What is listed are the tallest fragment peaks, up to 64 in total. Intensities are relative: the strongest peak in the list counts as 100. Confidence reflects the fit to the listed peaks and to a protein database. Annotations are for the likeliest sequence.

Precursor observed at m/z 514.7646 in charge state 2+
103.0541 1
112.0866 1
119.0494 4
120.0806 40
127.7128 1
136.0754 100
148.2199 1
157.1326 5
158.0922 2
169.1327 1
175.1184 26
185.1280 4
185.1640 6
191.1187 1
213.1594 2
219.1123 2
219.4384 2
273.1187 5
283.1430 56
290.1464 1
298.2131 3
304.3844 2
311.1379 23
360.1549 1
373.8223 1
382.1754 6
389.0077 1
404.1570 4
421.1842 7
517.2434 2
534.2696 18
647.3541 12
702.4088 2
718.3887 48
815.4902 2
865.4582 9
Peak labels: 175.1184 is y1+; 290.1464 is y2+; 421.1842 is y3+; 534.2696 is y4+; 647.3541 is y5+; 718.3887 is y6+; 865.4582 is y7+; 311.1379 is b2+; 382.1754 is b3+; 158.0922 is y1-NH3+; 273.1187 is y2-NH3+; 404.1570 is y3-NH3+; 517.2434 is y4-NH3+; 283.1430 is a2+; 157.1326 is AI-CO internal; 185.1280 is AI internal; 191.1187 is FA-CO internal; 219.1123 is FA internal; 298.2131 is AIL internal; 360.1549 is LMD internal; 112.0866 is R-NH3 immonium; 120.0806 is F immonium; 136.0754 is Y immonium
Peptide: YFAILMDR
Confidence in the match: almost certain
Not ruled out: nothing close
Molecular formula: C48H73N11O12S; Mass error: -1.4 ppm; Share of listed intensity explained: 93%; Backbone bonds with an ion: 7 of 7; Measured neutral mass: 1027.515 Da; Order taken from the database: none

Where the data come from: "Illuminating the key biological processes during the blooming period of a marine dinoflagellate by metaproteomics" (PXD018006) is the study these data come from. Sample: Prorocentrum donghaiense. Trypsin digestion, Strata-X C18 desalting, high-pH reversed-phase fractionation into 10 fractions, each analysed twice by nano-LC-MS/MS on a Q Exactive HF, data-dependent top-30 acquisition, label-free. Sample conditions: material: cells (field phytoplankton); setting: coastal sea, dinoflagellate bloom area; extract: tryptic peptides, high-pH reversed-phase fraction. Protein cleavage by trypsin. Instrument: Q Exactive HF; fragmentation: HCD.